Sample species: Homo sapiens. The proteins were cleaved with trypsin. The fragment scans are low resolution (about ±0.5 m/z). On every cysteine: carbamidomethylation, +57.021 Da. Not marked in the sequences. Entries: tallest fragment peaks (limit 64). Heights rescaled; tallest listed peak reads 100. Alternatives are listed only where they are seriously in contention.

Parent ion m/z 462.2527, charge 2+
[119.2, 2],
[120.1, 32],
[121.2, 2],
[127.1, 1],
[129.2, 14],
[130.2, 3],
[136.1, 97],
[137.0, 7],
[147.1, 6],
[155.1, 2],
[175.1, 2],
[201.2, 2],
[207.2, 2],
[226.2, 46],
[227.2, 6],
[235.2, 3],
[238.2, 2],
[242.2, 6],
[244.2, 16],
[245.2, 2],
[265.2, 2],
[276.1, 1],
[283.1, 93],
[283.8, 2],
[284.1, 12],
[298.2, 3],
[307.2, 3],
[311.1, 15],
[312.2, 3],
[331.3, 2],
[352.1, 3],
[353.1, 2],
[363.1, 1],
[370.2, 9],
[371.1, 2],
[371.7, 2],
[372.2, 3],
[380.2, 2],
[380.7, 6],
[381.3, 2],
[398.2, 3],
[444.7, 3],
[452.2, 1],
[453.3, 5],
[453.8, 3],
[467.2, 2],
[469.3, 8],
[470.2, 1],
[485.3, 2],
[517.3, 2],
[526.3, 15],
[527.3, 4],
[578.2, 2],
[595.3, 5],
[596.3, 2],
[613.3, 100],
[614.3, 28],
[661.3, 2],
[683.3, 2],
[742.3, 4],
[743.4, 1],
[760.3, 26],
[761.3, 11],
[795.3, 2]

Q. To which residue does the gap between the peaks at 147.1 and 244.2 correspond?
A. Gap: 97.1 | Match: proline (P) | Residue mass: 97.1

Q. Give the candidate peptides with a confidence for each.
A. YFSGPKPK
Chance of being right: 99%

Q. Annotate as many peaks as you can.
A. y6 = 613.3, a2 = 283.1, y2-H2O = 226.2, imm. F = 120.1, y6 isotope = 614.3, b7-NH3 or y7 = 760.3, y2 = 244.2, y5 = 526.3, b2 = 311.1, y1-H2O = 129.2, a3 = 370.2, y4 = 469.3, y1 = 147.1, y6-H2O = 595.3, precursor-H2O++ = 453.3, y5 isotope = 527.3, y7-H2O = 742.3, y4++ = 235.2, y6++ = 307.2, y3 = 372.2, b3 = 398.2, y4 isotope = 470.2